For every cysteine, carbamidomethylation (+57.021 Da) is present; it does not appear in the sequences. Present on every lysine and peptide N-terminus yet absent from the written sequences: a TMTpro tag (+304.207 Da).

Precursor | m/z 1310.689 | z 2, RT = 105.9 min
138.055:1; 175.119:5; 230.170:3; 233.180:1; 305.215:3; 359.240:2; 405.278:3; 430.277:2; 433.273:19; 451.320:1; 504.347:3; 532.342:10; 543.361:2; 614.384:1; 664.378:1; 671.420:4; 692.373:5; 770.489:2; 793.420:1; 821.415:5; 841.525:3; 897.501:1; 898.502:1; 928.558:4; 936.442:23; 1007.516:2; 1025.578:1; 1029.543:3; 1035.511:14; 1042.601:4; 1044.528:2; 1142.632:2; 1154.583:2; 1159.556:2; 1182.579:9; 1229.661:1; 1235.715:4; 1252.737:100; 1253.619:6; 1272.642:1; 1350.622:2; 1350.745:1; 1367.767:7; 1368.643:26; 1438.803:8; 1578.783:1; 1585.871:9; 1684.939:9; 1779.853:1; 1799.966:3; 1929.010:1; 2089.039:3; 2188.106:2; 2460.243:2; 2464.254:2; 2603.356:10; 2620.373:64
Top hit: QVCEDVFADPLNSAVQLAALR
Probability: 99%
Elemental formula: C108[13C]7H187N29[15N]2O36S
Monoisotopic mass: 2619.3651 Da
Intensity explained: 91%
Cleavages seen: 18 of 20
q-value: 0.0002
Protein match: Armadillo repeat-containing protein 10 (Armc10, B1WBW4)
Species: Rattus norvegicus
Measured neutral mass: 2619.363 Da
Peak assignments:
175.119	y1
305.215	intact tag
359.240	y3
405.278	a1
430.277	y4
433.273	b1
504.347	a2
532.342	b2
543.361	y5
664.378	a3
671.420	y6
692.373	b3
770.489	y7
793.420	a4
821.415	b4
841.525	y8
928.558	y9
936.442	b5
1007.516	a6
1025.578	y10-NH3
1035.511	b6
1042.601	y10
1154.583	a7
1182.579	b7
1235.715	y12-NH3
1252.737	y12
1253.619	b8
1350.622	b9-H2O
1350.745	y13-NH3
1367.767	y13
1368.643	b9
1438.803	y14
1578.783	b11
1585.871	y15
1684.939	y16
1779.853	b13
1799.966	y17
1929.010	y18
2089.039	y19
2188.106	y20
2620.373	parent

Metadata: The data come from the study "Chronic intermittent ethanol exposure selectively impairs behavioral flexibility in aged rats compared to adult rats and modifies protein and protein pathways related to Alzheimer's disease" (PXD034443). Sample origin: Rattus norvegicus. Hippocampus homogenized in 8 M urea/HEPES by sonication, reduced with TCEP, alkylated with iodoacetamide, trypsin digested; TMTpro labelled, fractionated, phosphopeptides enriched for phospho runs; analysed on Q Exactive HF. Recorded for this sample: material: hippocampus; time: young adult (8 weeks old at start); tmt mix: ethanol gavage and water gavage rats; fraction: 3. The digesting enzyme was trypsin. MS instrument: Q Exactive HF.